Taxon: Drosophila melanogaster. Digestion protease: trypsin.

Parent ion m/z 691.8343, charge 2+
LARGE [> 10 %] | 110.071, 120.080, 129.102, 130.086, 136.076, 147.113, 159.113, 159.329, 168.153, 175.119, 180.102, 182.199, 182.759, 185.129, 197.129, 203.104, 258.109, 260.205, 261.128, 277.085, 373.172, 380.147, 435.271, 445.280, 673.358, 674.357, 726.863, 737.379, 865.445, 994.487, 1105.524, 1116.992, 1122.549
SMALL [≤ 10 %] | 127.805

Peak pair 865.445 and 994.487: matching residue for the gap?
The separation is 129.042, consistent with glutamate (E) at residue mass 129.043.

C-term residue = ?
K = lysine.

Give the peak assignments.
147.113 [y1 +K]; 445.280 [y4 +QAV]; 737.379 [y6 +YE]; 865.445 [y7 +Q]; 994.487 [y8 +E]; 1122.549 [y9 +Q]; 261.128 [b2 +LM(ox)]; 129.102 [y1-H2O]; 130.086 [y1-NH3]; 1105.524 [y9-NH3]; 197.129 [b2-CH4SO]; 136.076 [imm Y]

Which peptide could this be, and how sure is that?
LM(ox)QEQYEQAVK
ID confidence: 99%

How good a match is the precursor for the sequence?
The error is -0.5 ppm relative to the theoretical m/z of 691.8347.

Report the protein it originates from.
Nucleoprotein TPR (Mgtor, A1Z8P9), residues 231 to 241 (other genes whose proteins hold it: 1).